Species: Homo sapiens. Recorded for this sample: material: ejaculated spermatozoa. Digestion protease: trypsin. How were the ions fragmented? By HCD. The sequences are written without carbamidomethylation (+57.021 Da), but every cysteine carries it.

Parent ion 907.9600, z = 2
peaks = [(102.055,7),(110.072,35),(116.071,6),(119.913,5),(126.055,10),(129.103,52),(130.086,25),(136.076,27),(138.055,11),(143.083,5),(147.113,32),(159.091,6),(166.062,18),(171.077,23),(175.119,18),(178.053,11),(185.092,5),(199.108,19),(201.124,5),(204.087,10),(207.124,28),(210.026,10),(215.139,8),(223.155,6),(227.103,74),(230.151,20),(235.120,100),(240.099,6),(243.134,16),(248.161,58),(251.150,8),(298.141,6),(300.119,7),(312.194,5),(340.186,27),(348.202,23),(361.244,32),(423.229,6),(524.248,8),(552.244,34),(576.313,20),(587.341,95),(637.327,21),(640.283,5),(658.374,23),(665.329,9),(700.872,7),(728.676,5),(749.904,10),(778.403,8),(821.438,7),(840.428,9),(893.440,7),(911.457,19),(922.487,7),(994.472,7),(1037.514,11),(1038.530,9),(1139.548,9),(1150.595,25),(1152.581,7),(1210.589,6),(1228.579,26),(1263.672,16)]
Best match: STEPHLLDTYAPEITK, high
Modified residues: none
Molecular formula: C81H127N19O28
Calculated monoisotopic mass: 1813.9098 Da
From protein: Ran-binding protein 17 (RANBP17, Q9H2T7)
Organism: Homo sapiens
Residues whose order the peaks leave open: S1-P4, P12-E13
Ions assigned:
- 235.120: internal-PH
- 587.341: y5
- 227.103: internal-EP
- 248.161: y2
- 129.103: y1-H2O
- 110.072: immonium H
- 552.244: b5
- 361.244: y3
- 147.113: y1
- 207.124: internal-PH-CO
- 340.186: internal-PEI
- 136.076: immonium Y
- 1228.579: b11
- 1150.595: y10
- 130.086: y1-NH3
- 171.077: b2-H2O
- 348.202: internal-PHL
- 658.374: y6
- 637.327: a6
- 230.151: y2-H2O
- 576.313: internal-PHLLD
- 199.108: internal-EP-CO
- 1263.672: y11
- 243.134: internal-EI
- 1037.514: y9
- 665.329: b6
- 1139.548: b10-H2O
- 524.248: a5
- 215.139: internal-IT
- 251.150: internal-HL
- 778.403: b7
- 922.487: y8
- 893.440: b8
- 700.872: y12^2+
- 300.119: b3-H2O
- 821.438: y7
- 102.055: immonium E
- 994.472: b9
- 298.141: internal-APE
- 223.155: internal-HL-CO
- 1210.589: b11-H2O